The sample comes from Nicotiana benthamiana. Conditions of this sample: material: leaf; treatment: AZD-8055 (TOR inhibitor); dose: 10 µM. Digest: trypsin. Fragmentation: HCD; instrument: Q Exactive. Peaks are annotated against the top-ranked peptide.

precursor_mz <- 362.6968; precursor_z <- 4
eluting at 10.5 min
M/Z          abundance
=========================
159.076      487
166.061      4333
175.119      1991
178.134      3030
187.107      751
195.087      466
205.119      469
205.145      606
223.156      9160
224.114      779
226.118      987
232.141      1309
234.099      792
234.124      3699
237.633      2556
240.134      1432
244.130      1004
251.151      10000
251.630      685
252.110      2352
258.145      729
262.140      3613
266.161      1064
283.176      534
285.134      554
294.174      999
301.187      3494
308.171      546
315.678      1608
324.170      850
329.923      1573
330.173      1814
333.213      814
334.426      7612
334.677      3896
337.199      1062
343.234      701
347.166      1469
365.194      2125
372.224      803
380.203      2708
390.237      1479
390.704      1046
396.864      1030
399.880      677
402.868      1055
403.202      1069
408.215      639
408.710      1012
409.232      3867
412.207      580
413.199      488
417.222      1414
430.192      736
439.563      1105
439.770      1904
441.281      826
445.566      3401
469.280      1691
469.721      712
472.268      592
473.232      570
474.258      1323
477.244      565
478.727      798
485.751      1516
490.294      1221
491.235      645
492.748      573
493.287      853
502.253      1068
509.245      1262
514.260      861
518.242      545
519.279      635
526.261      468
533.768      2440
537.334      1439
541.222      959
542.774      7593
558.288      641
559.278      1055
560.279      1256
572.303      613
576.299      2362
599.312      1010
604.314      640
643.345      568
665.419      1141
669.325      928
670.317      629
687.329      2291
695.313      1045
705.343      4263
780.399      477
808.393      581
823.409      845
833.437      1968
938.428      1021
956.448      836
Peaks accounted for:
y2 +DK 262.14
y3 +K 390.24
y4 +E 519.28
y5 +G 576.30
y6 +E 705.34
y7 +K 833.44
y7²⁺ 417.22
y8²⁺ +H 485.75
y8³⁺ 324.17
y9²⁺ +G 514.26
y10²⁺ +G 542.77
y11²⁺ +I 599.31
y11³⁺ 399.88
y12³⁺ +H 445.57
y12⁴⁺ 334.43
b2 +LH 251.15
b6²⁺ 308.17
y2-H2O 244.13
y3-H2O 372.22
y3-NH3²⁺ 187.11
y4-NH3 502.25
y4-NH3²⁺ 251.63
y5-H2O 558.29
y5-NH3 559.28
y6-H2O 687.33
y7-H2O²⁺ 408.22
y7-NH3²⁺ 408.71
y10-H2O²⁺ 533.77
a2 223.16
internal GH 195.09
internal KE-H2O 240.13
internal GGH 252.11
internal KE 258.15
internal HK 266.16
internal HIGG 365.19
internal GGHK 380.20
internal GEKD 430.19
y12⁴⁺+i 334.68
Likeliest peptide: LHIGGHKEGEKDK
Confidence: confident
PTMs: none | Calculated mass: 1446.7579 Da | Matched intensity: 54% | Cleavages seen: 11 of 12 | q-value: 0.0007 | Measured neutral mass: 1446.758 Da | Stretches of unproven order: D12-K13